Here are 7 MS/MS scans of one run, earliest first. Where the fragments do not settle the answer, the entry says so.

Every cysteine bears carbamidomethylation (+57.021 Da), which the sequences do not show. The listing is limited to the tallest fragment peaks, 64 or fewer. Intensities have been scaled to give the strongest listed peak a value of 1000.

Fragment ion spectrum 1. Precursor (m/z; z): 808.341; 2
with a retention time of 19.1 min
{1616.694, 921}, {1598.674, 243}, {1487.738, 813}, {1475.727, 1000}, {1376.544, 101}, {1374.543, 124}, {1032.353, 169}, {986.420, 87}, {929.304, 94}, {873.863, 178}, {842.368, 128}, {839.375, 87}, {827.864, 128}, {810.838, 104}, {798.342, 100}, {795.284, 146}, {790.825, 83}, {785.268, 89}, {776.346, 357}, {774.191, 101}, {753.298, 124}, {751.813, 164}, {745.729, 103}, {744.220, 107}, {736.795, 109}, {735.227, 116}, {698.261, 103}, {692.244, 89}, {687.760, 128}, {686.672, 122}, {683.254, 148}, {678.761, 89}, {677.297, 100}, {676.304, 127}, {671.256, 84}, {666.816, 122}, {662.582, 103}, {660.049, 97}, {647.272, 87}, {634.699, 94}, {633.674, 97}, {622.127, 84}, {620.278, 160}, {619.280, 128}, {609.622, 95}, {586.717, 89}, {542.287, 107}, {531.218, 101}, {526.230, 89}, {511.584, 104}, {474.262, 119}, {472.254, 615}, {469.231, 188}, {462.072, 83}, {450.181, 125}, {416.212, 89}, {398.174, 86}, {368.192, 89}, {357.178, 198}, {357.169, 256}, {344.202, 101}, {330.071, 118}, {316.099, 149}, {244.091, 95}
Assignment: IQDSGEM[+15.9949]YGM[+15.9949]PEAR (confidence 0.99)
Bond coverage: 8 of 13 | Neutral mass: 1614.667 Da
Annotation: 357.178 [b3], 472.254 [y4], 619.280 [y5], 676.304 [y6], 678.761 [y12-H2O++], 687.760 [y12++], 751.813 [y13++], 776.346 [precursor-CH4SO++], 839.375 [y7], 986.420 [y8], 1374.543 [y12]

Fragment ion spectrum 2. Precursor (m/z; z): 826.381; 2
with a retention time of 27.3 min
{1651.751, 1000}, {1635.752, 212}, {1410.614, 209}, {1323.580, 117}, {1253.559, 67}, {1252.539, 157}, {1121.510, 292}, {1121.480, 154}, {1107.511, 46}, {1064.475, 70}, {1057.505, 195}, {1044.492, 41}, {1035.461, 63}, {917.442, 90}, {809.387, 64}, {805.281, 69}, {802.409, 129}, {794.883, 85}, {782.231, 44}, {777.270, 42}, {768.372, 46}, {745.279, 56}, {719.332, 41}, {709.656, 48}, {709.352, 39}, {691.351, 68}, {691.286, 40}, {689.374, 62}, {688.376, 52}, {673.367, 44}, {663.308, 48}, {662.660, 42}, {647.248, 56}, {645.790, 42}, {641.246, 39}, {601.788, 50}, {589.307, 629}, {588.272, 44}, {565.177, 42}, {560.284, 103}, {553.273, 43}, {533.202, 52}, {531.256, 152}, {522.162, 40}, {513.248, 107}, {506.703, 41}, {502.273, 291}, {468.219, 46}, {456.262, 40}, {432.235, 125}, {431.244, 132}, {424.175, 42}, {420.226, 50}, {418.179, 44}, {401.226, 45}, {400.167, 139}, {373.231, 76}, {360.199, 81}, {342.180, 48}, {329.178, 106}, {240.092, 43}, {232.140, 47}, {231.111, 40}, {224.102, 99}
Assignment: GALSAMGM[+15.9949]DNVSAAGAGR (confidence 0.99)
Bond coverage: 13 of 17 | Neutral mass: 1650.747 Da
Annotation: 232.140 [y2], 329.178 [b4], 360.199 [y4], 431.244 [y5], 502.273 [y6], 513.248 [b6-H2O], 531.256 [b6], 560.284 [a7], 588.272 [b7], 589.307 [y7], 688.376 [y8], 802.409 [y9], 917.442 [y10], 1057.505 [y12-CH4SO], 1064.475 [y11], 1121.510 [y12], 1252.539 [y13], 1323.580 [y14], 1410.614 [y15], 1651.751 [precursor]

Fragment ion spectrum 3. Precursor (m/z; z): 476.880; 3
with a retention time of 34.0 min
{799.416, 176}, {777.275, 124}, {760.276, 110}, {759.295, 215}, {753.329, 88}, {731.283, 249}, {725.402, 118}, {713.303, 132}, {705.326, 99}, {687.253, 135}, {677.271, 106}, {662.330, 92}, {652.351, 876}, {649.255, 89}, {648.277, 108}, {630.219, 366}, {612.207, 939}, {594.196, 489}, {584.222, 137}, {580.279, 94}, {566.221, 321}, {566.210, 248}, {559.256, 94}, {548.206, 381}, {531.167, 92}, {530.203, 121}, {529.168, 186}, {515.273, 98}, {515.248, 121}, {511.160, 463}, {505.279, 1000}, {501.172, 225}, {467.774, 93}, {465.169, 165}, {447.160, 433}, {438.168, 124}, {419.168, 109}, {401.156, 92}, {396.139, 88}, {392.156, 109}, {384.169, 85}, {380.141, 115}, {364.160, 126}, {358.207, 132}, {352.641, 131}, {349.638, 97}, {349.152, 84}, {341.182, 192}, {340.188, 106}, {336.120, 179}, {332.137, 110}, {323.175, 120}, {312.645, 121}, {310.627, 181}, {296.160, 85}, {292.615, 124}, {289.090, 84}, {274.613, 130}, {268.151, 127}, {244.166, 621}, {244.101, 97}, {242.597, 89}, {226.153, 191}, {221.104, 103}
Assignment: EM[+15.9949]HDTFFFNPK (confidence 0.99)
Bond coverage: 6 of 10 | Neutral mass: 1427.618 Da
Annotation: 226.153 [y2-H2O], 244.166 [y2], 341.182 [y3-NH3], 358.207 [y3], 380.141 [b6-H2O++], 396.139 [b3-H2O], 501.172 [a4], 505.279 [y4], 511.160 [b4-H2O], 529.168 [b4], 566.221 [b5-CH4SO], 584.222 [b9-H2O++], 612.207 [b5-H2O], 630.219 [b5], 652.351 [y5], 777.275 [b6], 799.416 [y6]

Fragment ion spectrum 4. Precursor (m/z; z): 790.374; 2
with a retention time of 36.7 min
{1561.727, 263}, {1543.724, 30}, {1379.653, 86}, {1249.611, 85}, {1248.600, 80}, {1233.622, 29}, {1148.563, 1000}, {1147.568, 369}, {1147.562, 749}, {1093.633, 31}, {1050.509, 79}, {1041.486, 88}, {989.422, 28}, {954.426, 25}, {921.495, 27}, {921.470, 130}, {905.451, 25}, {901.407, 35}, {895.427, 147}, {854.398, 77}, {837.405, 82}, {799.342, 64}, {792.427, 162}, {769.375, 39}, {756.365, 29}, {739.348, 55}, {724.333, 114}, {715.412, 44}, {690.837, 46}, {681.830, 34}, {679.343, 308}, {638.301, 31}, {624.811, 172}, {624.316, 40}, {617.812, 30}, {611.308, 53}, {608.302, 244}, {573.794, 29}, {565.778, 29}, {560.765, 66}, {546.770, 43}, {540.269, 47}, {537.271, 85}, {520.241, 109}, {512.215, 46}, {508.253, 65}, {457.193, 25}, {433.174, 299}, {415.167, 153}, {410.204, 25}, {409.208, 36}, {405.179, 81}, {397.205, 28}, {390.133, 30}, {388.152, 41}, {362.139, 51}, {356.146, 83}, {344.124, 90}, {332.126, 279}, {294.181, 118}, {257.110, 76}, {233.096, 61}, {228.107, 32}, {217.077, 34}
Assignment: AEMTPEELAAQDFK (confidence 0.99)
Bond coverage: 11 of 13 | Neutral mass: 1578.733 Da
Annotation: 233.096 [internal MT], 294.181 [y2], 332.126 [b3], 356.146 [internal PEE], 362.139 [internal EMT], 405.179 [a4], 409.208 [y3], 415.167 [b4-H2O], 433.174 [b4], 457.193 [internal TPEE], 512.215 [b5-H2O], 520.241 [y4-NH3], 537.271 [y4], 540.269 [internal PEELA], 565.778 [y10-NH3++], 608.302 [y5], 624.811 [y11++], 679.343 [y6], 792.427 [y7], 901.407 [b8], 921.470 [y8], 954.426 [b9-H2O], 1050.509 [y9], 1147.562 [y10], 1148.563 [y10 13C], 1248.600 [y11], 1249.611 [y11 13C], 1379.653 [y12]

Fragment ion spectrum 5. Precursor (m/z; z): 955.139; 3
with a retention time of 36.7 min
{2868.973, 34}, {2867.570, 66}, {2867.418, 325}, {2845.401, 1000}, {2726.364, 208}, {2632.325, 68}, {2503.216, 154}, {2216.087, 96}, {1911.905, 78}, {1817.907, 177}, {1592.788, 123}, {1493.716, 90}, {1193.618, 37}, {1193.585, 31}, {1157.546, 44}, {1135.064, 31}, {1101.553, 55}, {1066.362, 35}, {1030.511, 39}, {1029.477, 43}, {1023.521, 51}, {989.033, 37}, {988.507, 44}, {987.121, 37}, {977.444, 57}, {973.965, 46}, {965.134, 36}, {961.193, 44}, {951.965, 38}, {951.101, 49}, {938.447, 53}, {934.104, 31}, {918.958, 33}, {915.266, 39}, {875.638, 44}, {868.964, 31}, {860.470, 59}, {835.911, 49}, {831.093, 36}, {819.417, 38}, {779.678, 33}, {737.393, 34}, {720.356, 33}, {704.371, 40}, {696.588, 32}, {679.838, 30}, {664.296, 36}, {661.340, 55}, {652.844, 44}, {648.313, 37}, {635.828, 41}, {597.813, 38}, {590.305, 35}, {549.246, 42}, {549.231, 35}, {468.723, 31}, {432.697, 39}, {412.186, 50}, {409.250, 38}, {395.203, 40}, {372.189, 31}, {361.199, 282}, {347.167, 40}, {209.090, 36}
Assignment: HPDQAVVAVAGPIDHGQVHMTNLDWR (confidence 0.90)
Bond coverage: 10 of 25 | Neutral mass: 2862.395 Da
Annotation: 361.199 [y2], 412.186 [internal PDQA], 549.246 [b5], 648.313 [b6], 938.447 [y16++], 973.965 [y17++], 988.507 [b10], 1023.521 [y18++], 1030.511 [b20++], 1193.618 [y22++], 1493.716 [y12], 2216.087 [y20], 2503.216 [b24], 2726.364 [y25]

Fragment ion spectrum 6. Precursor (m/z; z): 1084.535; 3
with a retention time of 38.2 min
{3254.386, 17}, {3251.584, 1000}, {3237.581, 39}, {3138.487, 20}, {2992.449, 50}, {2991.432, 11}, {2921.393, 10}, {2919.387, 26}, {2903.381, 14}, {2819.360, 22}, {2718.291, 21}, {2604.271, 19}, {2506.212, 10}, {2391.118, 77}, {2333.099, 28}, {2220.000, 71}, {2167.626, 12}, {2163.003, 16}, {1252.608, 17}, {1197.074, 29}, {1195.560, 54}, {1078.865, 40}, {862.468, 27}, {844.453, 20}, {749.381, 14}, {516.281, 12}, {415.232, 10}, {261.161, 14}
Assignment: LFATTNTIGLGDTTGLYHGTQQINQGQMDR (confidence 0.90)
Bond coverage: 10 of 29 | Neutral mass: 3250.583 Da
Annotation: 261.161 [b2], 415.232 [b4-H2O], 516.281 [b5-H2O], 749.381 [b7], 844.453 [b8-H2O], 862.468 [b8], 1078.865 [precursor-NH3+++], 1195.560 [y22++], 2163.003 [y19], 2220.000 [y20], 2333.099 [y21], 2604.271 [y24], 2718.291 [y25], 2819.360 [y26], 2903.381 [y27-NH3], 2991.432 [y28], 3138.487 [y29], 3251.584 [precursor]

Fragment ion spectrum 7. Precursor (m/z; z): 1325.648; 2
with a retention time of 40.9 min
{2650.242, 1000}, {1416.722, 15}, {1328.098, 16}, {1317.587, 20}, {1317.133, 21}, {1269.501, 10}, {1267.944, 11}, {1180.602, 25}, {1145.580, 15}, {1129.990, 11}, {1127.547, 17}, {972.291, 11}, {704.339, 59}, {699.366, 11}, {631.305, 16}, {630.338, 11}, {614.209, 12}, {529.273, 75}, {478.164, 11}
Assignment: QIQSLEQM[+15.9949]GIPAGSYDLVPLDGM[+15.9949]R (confidence 0.60)
Neutral mass: 2649.281 Da
Annotation: 699.366 [b6], 704.339 [y6], 1127.547 [b10-NH3], 1317.133 [precursor-NH3++]

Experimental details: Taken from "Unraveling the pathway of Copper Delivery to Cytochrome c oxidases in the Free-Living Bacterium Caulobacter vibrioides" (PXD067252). The sample comes from Caulobacter vibrioides NA1000. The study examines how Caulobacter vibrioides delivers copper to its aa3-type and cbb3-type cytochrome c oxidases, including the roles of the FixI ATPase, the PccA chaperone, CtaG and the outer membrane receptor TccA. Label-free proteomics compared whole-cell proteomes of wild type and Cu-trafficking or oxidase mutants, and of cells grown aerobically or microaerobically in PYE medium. Conditions of this sample: strain: NA1000; material: whole cells. Enzyme: trypsin. The mass spectrometer was timsTOF Pro.